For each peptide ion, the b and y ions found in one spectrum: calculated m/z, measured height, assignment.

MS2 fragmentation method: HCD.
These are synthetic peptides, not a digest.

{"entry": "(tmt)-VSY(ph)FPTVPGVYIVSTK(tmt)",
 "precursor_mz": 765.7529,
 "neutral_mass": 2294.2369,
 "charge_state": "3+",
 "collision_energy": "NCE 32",
 "ms2": [[329.239, 10, "b1"], [376.276, 41, "y1"], [477.323, 32, "y2"], [564.355, 100, "y3"], [596.861, 53, "y9++"], [646.395, 10, "y10++"], [659.300, 9, "b3"], [663.424, 93, "y4"], [776.508, 32, "y5"], [806.369, 42, "b4"], [939.571, 36, "y6"], [1004.469, 16, "b6"], [1095.661, 4, "y8"], [1103.538, 70, "b7"], [1192.714, 20, "y9"], [1356.680, 3, "b10"]]}

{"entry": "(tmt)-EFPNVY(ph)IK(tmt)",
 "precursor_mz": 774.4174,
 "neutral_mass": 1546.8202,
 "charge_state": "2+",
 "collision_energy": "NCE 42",
 "ms2": [[359.213, 100, "b1"], [376.276, 49, "y1"], [489.360, 19, "y2"], [506.281, 43, "b2"], [521.780, 1, "y6++"], [603.334, 4, "b3"], [717.377, 17, "b4"], [732.389, 14, "y3"], [816.445, 10, "b5"], [831.458, 7, "y4"], [945.501, 3, "y5"], [1042.554, 9, "y6"], [1059.475, 3, "b6"], [1172.559, 1, "b7"], [1189.622, 2, "y7"]]}

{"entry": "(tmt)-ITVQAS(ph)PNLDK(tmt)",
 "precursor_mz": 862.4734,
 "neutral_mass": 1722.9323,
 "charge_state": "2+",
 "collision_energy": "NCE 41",
 "ms2": [[343.254, 50, "b1"], [376.276, 100, "y1"], [444.302, 55, "b2"], [491.303, 17, "y2"], [543.370, 31, "b3"], [604.387, 8, "y3"], [671.429, 35, "b4"], [718.430, 5, "y4"], [742.466, 12, "b5"], [815.482, 31, "y5"]]}

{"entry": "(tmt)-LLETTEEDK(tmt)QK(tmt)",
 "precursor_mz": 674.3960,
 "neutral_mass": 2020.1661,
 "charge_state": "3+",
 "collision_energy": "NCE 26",
 "ms2": [[343.254, 15, "b1"], [376.276, 7, "y1"], [431.300, 100, "y3++"], [456.338, 7, "b2"], [488.813, 17, "y4++"], [504.334, 5, "y2"], [553.335, 14, "y5++"], [585.381, 10, "b3"], [617.856, 4, "y6++"], [686.429, 3, "b4"], [718.904, 18, "y8++"], [759.427, 6, "b9++"], [783.425, 17, "y9++"], [787.476, 2, "b5"], [823.456, 8, "b10++"], [839.967, 32, "y10++"], [916.519, 6, "b6"], [1045.562, 6, "b7"], [1160.588, 29, "b8"]]}

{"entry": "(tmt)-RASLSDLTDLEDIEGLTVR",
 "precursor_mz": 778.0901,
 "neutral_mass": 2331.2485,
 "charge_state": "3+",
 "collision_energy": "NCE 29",
 "ms2": [[175.119, 8, "y1"], [375.235, 8, "y3"], [430.245, 51, "b6++"], [486.787, 12, "b7++"], [537.311, 18, "b8++"], [545.341, 22, "y5"], [594.825, 100, "b9++"], [651.367, 36, "b10++"], [674.383, 26, "y6"], [715.888, 48, "b11++"], [773.402, 70, "b12++"], [787.467, 18, "y7"], [829.944, 22, "b13++"], [859.484, 3, "b6"], [894.465, 24, "b14++"], [894.965, 10, "y16++"], [902.494, 28, "y8"], [922.976, 3, "b15++"], [938.481, 2, "y17++"], [972.568, 2, "b7"], [979.518, 7, "b16++"], [1031.537, 31, "y9"], [1079.576, 3, "b18++"], [1144.621, 18, "y10"], [1188.642, 6, "b9"], [1259.648, 11, "y11"], [1360.695, 6, "y12"], [1473.780, 9, "y13"]]}

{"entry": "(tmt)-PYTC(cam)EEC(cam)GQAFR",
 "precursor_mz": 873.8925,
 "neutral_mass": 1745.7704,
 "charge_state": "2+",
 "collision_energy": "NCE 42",
 "ms2": [[175.119, 100, "y1"], [322.187, 20, "y2"], [327.223, 6, "b1"], [393.224, 20, "y3"], [490.286, 48, "b2"], [521.283, 7, "y4"], [578.305, 20, "y5"], [591.334, 32, "b3"], [738.335, 32, "y6"], [751.365, 25, "b4"], [867.378, 22, "y7"], [880.407, 32, "b5"], [996.420, 9, "y8"], [1009.450, 27, "b6"], [1156.451, 9, "y9"], [1169.480, 7, "b7"], [1226.502, 6, "b8"], [1257.499, 9, "y10"], [1354.561, 3, "b9"], [1420.562, 5, "y11"], [1572.666, 7, "b11"]]}

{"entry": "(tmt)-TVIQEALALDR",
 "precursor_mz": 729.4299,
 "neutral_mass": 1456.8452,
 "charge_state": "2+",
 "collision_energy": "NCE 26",
 "ms2": [[175.119, 100, "y1"], [290.146, 5, "y2"], [331.218, 31, "b1"], [430.286, 29, "b2"], [474.267, 9, "y4"], [543.370, 23, "b3"], [587.351, 4, "y5"], [658.388, 28, "y6"], [671.429, 13, "b4"], [787.431, 13, "y7"], [800.472, 30, "b5"], [871.509, 21, "b6"], [915.489, 23, "y8"], [984.593, 21, "b7"], [1028.573, 29, "y9"], [1055.630, 23, "b8"], [1127.642, 24, "y10"], [1168.714, 10, "b9"], [1283.741, 86, "b10"]]}